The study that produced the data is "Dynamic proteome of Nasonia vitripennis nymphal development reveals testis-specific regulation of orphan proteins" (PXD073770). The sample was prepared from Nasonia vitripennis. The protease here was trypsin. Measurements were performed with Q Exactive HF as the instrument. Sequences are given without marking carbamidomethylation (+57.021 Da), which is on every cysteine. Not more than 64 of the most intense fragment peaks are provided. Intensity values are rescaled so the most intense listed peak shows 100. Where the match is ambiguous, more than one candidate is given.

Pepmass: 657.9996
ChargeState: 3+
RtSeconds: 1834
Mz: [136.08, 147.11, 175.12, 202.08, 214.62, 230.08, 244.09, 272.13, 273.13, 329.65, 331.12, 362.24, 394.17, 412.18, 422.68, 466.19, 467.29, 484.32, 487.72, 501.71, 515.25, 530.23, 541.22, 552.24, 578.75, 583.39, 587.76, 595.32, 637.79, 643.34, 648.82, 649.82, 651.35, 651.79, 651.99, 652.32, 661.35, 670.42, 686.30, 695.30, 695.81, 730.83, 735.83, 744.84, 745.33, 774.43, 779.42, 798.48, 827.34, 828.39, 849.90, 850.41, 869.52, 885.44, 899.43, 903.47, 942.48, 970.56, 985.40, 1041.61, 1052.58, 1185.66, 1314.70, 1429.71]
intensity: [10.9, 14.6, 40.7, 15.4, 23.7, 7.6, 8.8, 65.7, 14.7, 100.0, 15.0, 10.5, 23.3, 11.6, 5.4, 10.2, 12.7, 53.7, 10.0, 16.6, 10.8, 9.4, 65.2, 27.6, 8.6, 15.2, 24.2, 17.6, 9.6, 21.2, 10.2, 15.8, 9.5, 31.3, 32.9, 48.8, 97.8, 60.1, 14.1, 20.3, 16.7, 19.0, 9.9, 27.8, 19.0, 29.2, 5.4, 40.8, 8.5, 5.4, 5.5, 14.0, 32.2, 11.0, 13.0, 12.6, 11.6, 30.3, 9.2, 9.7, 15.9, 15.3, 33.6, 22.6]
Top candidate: RRDDDEGSATAQSVPLVR, probability 0.99
Formula: C79H134N28O31; Calculated monoisotopic mass: 1970.9770 Da; Precursor error: -0.0 ppm; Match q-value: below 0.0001; Measured neutral mass: 1970.977 Da; Order taken from the database: R1-D3, P15-L16
Peak labels: b5++ (329.65); b4++ (272.13); y6 (670.42); y4 (484.32); precursor-NH3+++ (652.32); y7 (798.48); y1 (175.12); y13 (1314.70); precursor-H2O+++ (651.99); y8 (869.52); b12++ (651.79); y9 (970.56); b14++ (744.84); b10++ (552.24); b11++ (587.76); b3++ (214.62); b6++ (394.17); y14 (1429.71); b13++ (695.30); b9++ (501.71); y12 (1185.66); y5 (583.39); b13-H2O++ (686.30); b17++ (899.43); y4-NH3 (467.29); b8++ (466.19); b14-H2O++ (735.83); y10 (1041.61); b9-NH3 (985.40); b11-H2O++ (578.75); b16++ (849.90); b7++ (422.68)